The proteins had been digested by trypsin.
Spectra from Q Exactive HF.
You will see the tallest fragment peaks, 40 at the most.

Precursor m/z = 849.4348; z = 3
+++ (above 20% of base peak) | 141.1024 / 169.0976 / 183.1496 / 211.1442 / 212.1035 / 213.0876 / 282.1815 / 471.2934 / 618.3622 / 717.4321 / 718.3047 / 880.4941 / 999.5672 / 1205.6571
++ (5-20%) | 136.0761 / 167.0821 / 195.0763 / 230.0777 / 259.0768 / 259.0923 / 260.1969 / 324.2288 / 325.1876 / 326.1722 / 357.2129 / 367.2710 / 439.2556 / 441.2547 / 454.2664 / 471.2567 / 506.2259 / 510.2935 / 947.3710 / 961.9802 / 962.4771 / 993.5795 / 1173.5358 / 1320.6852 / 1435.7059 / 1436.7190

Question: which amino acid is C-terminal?
It is lysine (K).

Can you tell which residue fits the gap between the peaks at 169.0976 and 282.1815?
The peaks are 113.0839 apart, matching leucine or isoleucine (L/I) with residue mass 113.0841.

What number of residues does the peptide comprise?
Residue count: 22.

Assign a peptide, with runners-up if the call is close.
APLIDNPDFKDDPDLYVFPNLK, probability 99%

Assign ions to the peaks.
  471.2934 y4
  618.3622 y5
  169.0976 b2
  1205.6571 y10
  141.1024 a2
  282.1815 b3
  212.1035 int NP
  213.0876 int PD
  183.1496 int PL-CO
  211.1442 int PL
  718.3047 int PDFKDD
  717.4321 y6
  880.4941 y7
  439.2556 int PLID
  136.0761 immonium Y
  993.5795 y8
  325.1876 int PNL
  260.1969 y2
  962.4771 y16²⁺ isotope
  324.2288 int PLI
  454.2664 y4-NH3
  1320.6852 y11
  961.9802 y16²⁺
  506.2259 int DFKD
  357.2129 y3-NH3
  326.1722 int PDL
  1436.7190 y12 isotope
  510.2935 b5
  230.0777 int DN
  1435.7059 y12

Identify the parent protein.
Calreticulin (KK1_037460, A0A151RF02), residues 297 to 318.

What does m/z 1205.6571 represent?
Peak at m/z 1205.6571, assigned y10: the last 10 residues (PDLYVFPNLK), charge 1+.

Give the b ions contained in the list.
b2, b3 and b5.